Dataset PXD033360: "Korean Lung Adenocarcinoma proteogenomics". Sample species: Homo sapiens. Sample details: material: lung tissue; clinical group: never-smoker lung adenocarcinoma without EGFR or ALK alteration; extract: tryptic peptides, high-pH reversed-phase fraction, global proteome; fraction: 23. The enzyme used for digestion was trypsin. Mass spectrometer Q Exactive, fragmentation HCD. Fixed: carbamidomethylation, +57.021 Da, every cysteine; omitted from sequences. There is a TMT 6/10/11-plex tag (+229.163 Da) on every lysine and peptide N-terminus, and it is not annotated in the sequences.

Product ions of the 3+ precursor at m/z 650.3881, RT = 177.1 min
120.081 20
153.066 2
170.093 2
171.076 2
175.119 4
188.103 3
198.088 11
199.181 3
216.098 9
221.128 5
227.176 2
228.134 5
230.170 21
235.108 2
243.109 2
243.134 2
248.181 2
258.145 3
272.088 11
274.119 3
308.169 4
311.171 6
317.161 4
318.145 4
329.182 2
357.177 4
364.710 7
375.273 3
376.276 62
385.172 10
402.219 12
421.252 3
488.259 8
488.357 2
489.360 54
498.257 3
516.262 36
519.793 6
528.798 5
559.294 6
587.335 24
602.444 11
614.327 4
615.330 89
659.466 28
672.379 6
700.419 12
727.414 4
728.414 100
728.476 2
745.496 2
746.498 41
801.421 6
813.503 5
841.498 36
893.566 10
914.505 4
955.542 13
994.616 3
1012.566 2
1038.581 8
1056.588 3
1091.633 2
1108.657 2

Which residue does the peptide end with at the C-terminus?
Residue: lysine (K).

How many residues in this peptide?
The peptide is 14 residues long.

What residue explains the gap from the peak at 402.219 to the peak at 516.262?
The peaks are 114.043 apart, matching asparagine (N) with residue mass 114.043.

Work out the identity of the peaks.
120.081 = imm(F); 188.103 = internal NT-CO; 198.088 = internal NT-H2O; 199.181 = internal LI-CO; 216.098 = internal NT; 227.176 = internal LI; 228.134 = internal IN; 230.170 = cleaved tag; 235.108 = internal FS; 258.145 = internal SGL; 311.171 = internal INT-H2O; 329.182 = internal INT; 376.276 = y1; 402.219 = b2; 489.360 = y2; 498.257 = b3-H2O; 516.262 = b3; 587.335 = a4; 602.444 = y3; 615.330 = b4; 659.466 = y4; 700.419 = a5; 728.414 = b5; 746.498 = y5; 813.503 = a6; 841.498 = b6; 893.566 = y6; 955.542 = b7; 994.616 = y7; 1038.581 = b8-H2O; 1056.588 = b8; 1091.633 = y8-NH3; 1108.657 = y8

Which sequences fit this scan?
* GDNVLINTFSGLLK (confidence 0.99)

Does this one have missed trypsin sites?
None were missed.

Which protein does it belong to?
Mitogen-activated protein kinase kinase kinase 6 (MAP3K6, O95382), residues 774 to 787.

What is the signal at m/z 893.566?
The identity of the m/z 893.566 peak is y6: the last 6 residues (FSGLLK), charge 1+.

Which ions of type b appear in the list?
b2, b3, b4, b5, b6, b7 and b8.